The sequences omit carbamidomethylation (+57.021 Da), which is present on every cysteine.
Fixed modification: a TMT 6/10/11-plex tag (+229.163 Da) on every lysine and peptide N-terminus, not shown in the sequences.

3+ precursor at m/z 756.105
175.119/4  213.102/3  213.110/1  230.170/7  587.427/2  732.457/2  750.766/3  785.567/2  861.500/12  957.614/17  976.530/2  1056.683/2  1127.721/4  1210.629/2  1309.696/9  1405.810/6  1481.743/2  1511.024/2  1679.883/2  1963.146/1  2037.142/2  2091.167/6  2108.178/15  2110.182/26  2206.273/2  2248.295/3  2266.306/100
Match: KVVGDVAYDEAKER [almost certain, 99%]
Share of listed intensity explained: 74%
Bonds covered: 10 of 13
From protein: C-1-tetrahydrofolate synthase, cytoplasmic (MTHFD1, P11586)
Location: 251-264
Taxon: Homo sapiens
Order not shown by the fragments: G4-D5, A11-K12
Peak identities: 175.119 (y1); 230.170 (tag ion); 587.427 (b1); 732.457 (y4); 785.567 (b3); 861.500 (y5); 957.614 (b5); 976.530 (y6); 1056.683 (b6); 1127.721 (b7); 1210.629 (y8); 1309.696 (y9); 1405.810 (b9); 1481.743 (y11); 1679.883 (y13); 1963.146 (b12); 2266.306 (precursor)

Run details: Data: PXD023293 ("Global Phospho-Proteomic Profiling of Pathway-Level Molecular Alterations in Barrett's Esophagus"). Sample: Homo sapiens. The sample: material: esophageal biopsy; multiplexed: Barrett's esophagus, paired adjacent normal and non-Barrett's control biopsies. Proteins were digested with trypsin. The instrument was Q Exactive HF-X. Charge deconvolution was applied to those fragments whose charge was readable.